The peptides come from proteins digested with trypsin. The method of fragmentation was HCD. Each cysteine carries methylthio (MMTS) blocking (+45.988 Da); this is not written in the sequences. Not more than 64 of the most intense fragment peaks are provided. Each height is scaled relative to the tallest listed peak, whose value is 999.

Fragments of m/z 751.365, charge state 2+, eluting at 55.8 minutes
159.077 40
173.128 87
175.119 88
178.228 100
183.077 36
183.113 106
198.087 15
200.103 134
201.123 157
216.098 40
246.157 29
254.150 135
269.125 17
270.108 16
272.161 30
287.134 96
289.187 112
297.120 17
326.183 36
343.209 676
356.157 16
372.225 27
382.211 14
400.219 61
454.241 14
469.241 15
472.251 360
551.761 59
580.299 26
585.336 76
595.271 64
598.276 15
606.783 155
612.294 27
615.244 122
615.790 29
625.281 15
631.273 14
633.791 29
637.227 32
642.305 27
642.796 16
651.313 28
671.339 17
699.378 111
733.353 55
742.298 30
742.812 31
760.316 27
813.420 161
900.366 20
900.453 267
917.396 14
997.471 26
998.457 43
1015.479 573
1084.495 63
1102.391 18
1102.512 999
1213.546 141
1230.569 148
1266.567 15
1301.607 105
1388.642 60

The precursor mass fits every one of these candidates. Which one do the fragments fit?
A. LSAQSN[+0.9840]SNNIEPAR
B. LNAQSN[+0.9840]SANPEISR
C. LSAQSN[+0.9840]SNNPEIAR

Best fit: A
Matched ions (b and y): 20 for A, 3 for B and 18 for C.

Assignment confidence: very high
Interpreted peaks: 159.08: internal-SA, 173.13: a2, 175.12: y1, 183.11: b2-H2O, 198.09: internal-QS-H2O, 200.10: internal-AQ, 201.12: b2, 216.10: internal-QS, 246.16: y2, 254.15: b3-H2O, 269.13: internal-SAQ-H2O, 272.16: b3, 287.13: internal-SAQ, 326.18: y3-NH3, 343.21: y3, 372.23: a4, 382.21: b4-H2O, 400.22: b4, 454.24: y4-H2O, 469.24: b5-H2O, 472.25: y4, 551.76: y10++, 585.34: y5, 606.78: y11-H2O++, 615.79: y11++, 642.31: y12-H2O++, 642.80: y12-NH3++, 651.31: y12++, 699.38: y6, 813.42: y7, 900.37: b9-NH3, 900.45: y8, 917.40: b9, 997.47: y9-H2O, 998.46: y9-NH3, 1015.48: y9, 1084.50: y10-H2O, 1102.51: y10, 1213.55: y11-NH3, 1230.57: y11, 1301.61: y12, 1388.64: y13